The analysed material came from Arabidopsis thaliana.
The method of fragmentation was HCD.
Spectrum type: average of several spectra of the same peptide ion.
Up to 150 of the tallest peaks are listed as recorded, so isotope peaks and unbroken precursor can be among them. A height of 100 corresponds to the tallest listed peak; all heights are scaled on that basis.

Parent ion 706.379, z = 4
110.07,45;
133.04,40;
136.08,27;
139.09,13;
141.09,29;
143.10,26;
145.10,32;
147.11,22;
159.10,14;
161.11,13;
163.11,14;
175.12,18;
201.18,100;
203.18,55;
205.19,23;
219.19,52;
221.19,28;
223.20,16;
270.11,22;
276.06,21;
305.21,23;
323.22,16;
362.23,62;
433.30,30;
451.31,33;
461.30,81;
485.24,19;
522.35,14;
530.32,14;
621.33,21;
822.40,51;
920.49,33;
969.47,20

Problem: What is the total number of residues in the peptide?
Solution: Peptide length = 17 residues.

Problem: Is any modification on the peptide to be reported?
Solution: Yes. Modification(s): an iTRAQ 8-plex tag on the N-terminus, carbamidomethylation on C3, carbamidomethylation on C8, an iTRAQ 8-plex tag on K11 and an iTRAQ 8-plex tag on K17.

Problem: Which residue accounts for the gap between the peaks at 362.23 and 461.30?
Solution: The separation is 99.07, consistent with valine (V) at residue mass 99.07.

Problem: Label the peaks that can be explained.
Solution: 451.31 = y1, 522.35 = y2, 920.49 = y6, 362.23 = b1, 461.30 = b2, 621.33 = b3, 822.40 = b5, 969.47 = b6, 433.30 = a2, 270.11 = int. PGD, 133.04 = immonium C(cam), 305.21 = cleaved tag

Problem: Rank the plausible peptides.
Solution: (+304.21)-GVC(+57.02)SNFLC(+57.02)DLK(+304.21)PGDEAK(+304.21) (prob. 0.99)

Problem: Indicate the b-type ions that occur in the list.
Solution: b1, b2, b3, b5 and b6.